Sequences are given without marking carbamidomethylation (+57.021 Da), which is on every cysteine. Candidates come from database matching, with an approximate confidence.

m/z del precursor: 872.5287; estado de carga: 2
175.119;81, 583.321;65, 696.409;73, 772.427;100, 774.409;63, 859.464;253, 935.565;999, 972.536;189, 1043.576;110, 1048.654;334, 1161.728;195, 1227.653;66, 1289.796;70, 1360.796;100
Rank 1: LGGGVAQILPSPVVPIAR
Confidence: probable
Close rivals: -
Calculated mass: 1743.0407 Da
Error: +1.2 ppm
Matched intensity: 67%
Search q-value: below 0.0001
Neutral mass: 1743.043 Da
Fragment matches:
175.12: y(1)
935.57: y(9)
1048.65: y(10)
1161.73: y(11)
1289.80: y(12)
583.32: b(7)
696.41: b(8)

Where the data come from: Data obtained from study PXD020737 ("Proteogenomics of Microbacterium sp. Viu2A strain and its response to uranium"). Organism(s): Microbacterium sp. Experimental condition: strain: Viu2A. The enzyme used for digestion was trypsin. Recorded on Q Exactive HF.